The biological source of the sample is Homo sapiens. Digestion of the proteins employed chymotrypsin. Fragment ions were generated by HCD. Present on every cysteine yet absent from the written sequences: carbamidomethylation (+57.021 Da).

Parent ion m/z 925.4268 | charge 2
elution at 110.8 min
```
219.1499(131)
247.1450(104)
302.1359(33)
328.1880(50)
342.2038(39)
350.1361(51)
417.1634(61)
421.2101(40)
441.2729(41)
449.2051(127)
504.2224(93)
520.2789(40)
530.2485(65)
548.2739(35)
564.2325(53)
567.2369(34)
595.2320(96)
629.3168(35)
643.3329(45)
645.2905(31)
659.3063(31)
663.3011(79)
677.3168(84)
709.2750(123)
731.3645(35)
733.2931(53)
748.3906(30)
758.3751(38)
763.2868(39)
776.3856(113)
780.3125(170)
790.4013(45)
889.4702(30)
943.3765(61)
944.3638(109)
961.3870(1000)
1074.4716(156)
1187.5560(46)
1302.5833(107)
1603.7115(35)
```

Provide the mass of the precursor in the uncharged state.
Neutral mass = 2 × (m/z − 1.00728) = 1848.839 Da.

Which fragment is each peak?
a2+ at 219.15, b2+ at 247.15, SDV internal at 302.14, VDL internal at 328.19, DLI internal at 342.20, y3-NH3+ at 350.14, SDVD internal at 417.16, a4+ at 421.21, VDLI internal at 441.27, b4+ at 449.21, y4+ at 504.22, a5+ at 520.28, b5+ at 548.27, PMNDH internal at 595.23, b6-H2O+ at 645.29, b6+ at 663.30, PMNDHN internal at 709.28, y6+ at 733.29, a7+ at 748.39, b7-H2O+ at 758.38, b7+ at 776.39, b8+ at 889.47, y8-H2O+ at 943.38, y8-NH3+ at 944.36, y8+ at 961.39, y9+ at 1074.47, y10+ at 1187.56, y11+ at 1302.58, y14+ at 1603.71

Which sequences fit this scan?
1. VFSDVDLIPMNDHNAY - near certain

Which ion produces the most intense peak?
The annotation at m/z 961.3870 is y8+, which stands for the last 8 residues (PMNDHNAY), charge 1+.